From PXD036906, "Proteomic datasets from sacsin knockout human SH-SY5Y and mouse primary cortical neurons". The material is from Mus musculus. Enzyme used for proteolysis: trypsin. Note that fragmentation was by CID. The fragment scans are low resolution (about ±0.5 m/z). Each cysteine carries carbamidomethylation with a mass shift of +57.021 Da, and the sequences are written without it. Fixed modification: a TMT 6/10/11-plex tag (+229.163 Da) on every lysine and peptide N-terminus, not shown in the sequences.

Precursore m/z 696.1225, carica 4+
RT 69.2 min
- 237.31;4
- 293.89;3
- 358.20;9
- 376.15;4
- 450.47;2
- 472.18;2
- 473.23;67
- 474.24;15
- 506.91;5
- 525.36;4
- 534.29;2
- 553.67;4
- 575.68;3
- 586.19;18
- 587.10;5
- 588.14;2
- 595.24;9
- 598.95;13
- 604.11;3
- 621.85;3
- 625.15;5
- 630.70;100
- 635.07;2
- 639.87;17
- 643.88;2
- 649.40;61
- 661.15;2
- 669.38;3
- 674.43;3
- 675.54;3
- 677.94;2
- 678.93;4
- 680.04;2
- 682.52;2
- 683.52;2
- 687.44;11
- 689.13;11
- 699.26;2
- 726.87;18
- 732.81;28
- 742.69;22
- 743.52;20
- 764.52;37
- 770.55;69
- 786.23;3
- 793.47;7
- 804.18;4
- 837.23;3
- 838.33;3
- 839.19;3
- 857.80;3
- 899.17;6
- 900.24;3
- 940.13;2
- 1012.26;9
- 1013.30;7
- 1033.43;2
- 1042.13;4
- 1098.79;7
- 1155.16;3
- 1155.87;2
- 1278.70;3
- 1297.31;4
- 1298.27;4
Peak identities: 237.31 [y2^2]; 358.20 [b1]; 376.15 [y1]; 473.23 [y2]; 474.24 [y2 M+1]; 586.19 [y3]; 587.10 [y3 M+1]; 595.24 [y8^2]; 598.95 [b9^2]; 649.40 [b4 or b10^2]; 689.13 [b11-18^2]; 742.69 [y11^2]; 764.52 [b5]; 793.47 [y12^2]; 1042.13 [b17^2]
Interpretation: QPPPDSSEETPPTTQNFIIPK
Est. probability: 99%
Formula: C119[13C]8H199N27[15N]2O40
Theoretical neutral mass: 2780.4638 Da
Matched intensity: 42%
Protein match: Serine/threonine-protein phosphatase 2A activator (Ptpa, P58389)
Protein positions: 7-27
Order not shown by the fragments: P2-D5, S6-E9, P11-T13, T14-F17